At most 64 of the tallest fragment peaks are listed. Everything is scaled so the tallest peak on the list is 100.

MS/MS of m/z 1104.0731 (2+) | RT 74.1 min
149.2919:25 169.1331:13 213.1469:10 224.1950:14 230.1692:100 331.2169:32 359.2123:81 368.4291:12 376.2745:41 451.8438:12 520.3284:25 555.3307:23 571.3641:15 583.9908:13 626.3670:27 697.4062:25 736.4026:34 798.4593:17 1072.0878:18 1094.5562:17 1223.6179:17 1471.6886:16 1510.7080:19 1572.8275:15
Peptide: [TMT6plex]-EPVAATWEATWSEGSK[TMT6plex]
Match probability: 99%
Competing matches: none
Molecular formula: C94[13C]8H153N21[15N]2O31
Intensity explained: 73%
Cleavages seen: 10 of 15
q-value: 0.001
Protein: LIM domain only 7 (Lmo7, A0AAQ4VMW3)
Location: 1301-1316
Species: Mus musculus
Observed mass: 2206.132 Da
Explained peaks: 230.1692 -> intact tag, 331.2169 -> a1, 359.2123 -> b1, 376.2745 -> y1, 520.3284 -> y3, 555.3307 -> b3, 626.3670 -> b4, 697.4062 -> b5, 736.4026 -> y5, 798.4593 -> b6, 1094.5562 -> y8, 1223.6179 -> y9, 1510.7080 -> y11

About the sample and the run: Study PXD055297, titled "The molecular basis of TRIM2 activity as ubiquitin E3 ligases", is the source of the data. Species listed for the study: Homo sapiens and Mus musculus. The sample: method: TMT isobaric labelling, high pH reversed-phase fractionation, nanoLC-MS/MS DDA; fraction: fraction 11. Proteins were cut into peptides with trypsin. The method of fragmentation was HCD.